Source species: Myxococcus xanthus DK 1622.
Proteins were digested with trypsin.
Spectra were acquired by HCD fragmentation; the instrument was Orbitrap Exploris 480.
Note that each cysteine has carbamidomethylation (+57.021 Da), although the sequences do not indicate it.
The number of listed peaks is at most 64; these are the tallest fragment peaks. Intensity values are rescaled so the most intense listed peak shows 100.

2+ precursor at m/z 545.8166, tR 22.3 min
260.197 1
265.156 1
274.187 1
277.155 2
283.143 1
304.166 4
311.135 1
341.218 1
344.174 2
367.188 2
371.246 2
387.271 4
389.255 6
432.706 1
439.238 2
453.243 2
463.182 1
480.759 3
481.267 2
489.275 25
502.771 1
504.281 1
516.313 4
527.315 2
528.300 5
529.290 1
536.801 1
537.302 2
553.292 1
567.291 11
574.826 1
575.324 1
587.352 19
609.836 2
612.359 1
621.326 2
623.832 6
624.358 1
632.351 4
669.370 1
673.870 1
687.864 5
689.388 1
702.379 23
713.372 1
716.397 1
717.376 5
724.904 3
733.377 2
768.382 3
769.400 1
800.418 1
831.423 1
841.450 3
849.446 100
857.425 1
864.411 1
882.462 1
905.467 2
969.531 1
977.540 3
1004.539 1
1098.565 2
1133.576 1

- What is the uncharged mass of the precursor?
  Subtract 1.00728 from the m/z and multiply the result by 2: 1089.619 Da.

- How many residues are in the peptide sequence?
  Residues: 9.

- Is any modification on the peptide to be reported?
  No, none to report.

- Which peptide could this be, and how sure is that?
  - LKFDAELVR (0.99)

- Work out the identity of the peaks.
  274.19 -> y2; 387.27 -> y3; 516.31 -> y4; 587.35 -> y5; 702.38 -> y6; 849.45 -> y7; 977.54 -> y8; 489.28 -> y8++; 389.26 -> b3; 504.28 -> b4; 575.32 -> b5; 480.76 -> y8-NH3++; 371.25 -> b3-H2O; 344.17 -> b6-NH3++; 800.42 -> b7-NH3; 537.30 -> precursor-NH3++; 463.18 -> internal FDAE

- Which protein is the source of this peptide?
  DNA topoisomerase (ATP-hydrolyzing) (MXAN_2483, Q1D9H0), residues 183 to 191.

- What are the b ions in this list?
  b3, b4 and b5.

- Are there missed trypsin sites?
  Missed after K2; count 1.